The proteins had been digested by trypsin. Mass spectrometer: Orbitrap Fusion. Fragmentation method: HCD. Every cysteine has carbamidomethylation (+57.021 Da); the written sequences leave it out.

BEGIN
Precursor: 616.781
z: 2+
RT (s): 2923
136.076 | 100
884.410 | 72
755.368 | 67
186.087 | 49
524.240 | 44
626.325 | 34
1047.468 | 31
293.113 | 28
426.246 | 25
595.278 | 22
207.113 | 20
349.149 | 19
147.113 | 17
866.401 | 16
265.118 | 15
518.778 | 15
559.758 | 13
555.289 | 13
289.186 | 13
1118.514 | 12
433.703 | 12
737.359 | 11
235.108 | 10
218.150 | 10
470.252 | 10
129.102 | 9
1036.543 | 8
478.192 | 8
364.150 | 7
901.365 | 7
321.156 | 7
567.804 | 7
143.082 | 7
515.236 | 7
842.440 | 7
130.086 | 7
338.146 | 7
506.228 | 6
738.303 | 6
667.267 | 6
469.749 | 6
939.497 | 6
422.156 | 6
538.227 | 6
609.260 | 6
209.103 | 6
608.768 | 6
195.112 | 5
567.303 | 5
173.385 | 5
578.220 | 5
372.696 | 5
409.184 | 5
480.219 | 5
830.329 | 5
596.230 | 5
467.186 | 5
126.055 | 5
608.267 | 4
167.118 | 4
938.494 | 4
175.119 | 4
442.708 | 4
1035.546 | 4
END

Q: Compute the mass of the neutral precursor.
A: It comes to 1231.547 Da, via (m/z − 1.00728) × 2.

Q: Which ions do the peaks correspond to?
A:
m/z 147.113: y1 +K
m/z 218.150: y2 +A
m/z 289.186: y3 +A
m/z 426.246: y4 +H
m/z 555.289: y5 +E
m/z 626.325: y6 +A
m/z 755.368: y7 +E
m/z 884.410: y8 +E
m/z 442.708: y8++
m/z 1047.468: y9 +Y
m/z 524.240: y9++
m/z 1118.514: y10 +A
m/z 559.758: y10++
m/z 186.087: b2 +(carb)-AA
m/z 349.149: b3 +Y
m/z 478.192: b4 +E
m/z 129.102: y1-H2O
m/z 130.086: y1-NH3
m/z 737.359: y7-H2O
m/z 866.401: y8-H2O
m/z 433.703: y8-H2O++
m/z 515.236: y9-H2O++
m/z 321.156: a3
m/z 608.267: parent-NH3++
m/z 143.082: int. AA
m/z 207.113: int. AY-CO
m/z 209.103: int. HA
m/z 235.108: int. AY
m/z 265.118: int. YE-CO
m/z 293.113: int. YE
m/z 338.146: int. AEH
m/z 364.150: int. AYE
m/z 409.184: int. AEHA
m/z 422.156: int. YEE
m/z 467.186: int. EAEH
m/z 136.076: imm(Y)
m/z 608.768: parent-NH3++ isotope

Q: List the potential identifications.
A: (carb)-AAYEEAEHAAK
How sure: highly likely

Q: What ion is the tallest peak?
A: m/z 136.076 is imm(Y): the immonium ion of tyrosine.

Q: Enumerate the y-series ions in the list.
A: y1, y2, y3, y4, y5, y6, y7, y8, y9 and y10.

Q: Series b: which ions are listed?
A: b2, b3 and b4.

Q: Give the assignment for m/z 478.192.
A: The peak at m/z 478.192 is b4: the first 4 residues (AAYE), charge 1+.